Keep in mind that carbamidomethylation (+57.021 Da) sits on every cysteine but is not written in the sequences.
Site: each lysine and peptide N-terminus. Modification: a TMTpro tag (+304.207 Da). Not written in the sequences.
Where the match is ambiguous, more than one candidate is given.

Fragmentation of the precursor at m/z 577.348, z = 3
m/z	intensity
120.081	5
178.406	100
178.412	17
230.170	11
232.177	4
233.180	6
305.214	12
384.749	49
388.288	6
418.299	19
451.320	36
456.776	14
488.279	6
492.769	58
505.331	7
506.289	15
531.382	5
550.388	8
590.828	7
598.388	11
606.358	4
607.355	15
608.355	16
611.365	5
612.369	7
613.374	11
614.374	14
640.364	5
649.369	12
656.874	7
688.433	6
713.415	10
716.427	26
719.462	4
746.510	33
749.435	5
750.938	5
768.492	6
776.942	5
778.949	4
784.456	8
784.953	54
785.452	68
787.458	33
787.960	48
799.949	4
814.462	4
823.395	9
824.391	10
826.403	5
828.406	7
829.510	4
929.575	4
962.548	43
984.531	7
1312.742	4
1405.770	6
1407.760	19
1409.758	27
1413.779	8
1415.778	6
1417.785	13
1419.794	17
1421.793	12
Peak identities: 451.32 (y1 +K), 550.39 (y2 +V), 746.51 (y4 +PV), 506.29 (y6++ +QD(+21.98)), 1312.74 (y9 +SLT), 656.87 (y9++), 418.30 (b1 +L), 505.33 (b2 +S), 719.46 (b4 +LT), 984.53 (b6 +QD(+21.98)), 829.51 (b5-H2O), 305.21 (whole tag)
Matches:
- LSLTQDPVVK + a sodium ion in place of a proton (+21.982 Da) (site open): 40%

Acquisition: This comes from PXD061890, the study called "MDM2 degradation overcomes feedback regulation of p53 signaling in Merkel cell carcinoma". Sample source (organism): Homo sapiens. Proteolysis was carried out with trypsin. Instrument and fragmentation method: Orbitrap Fusion Lumos, HCD.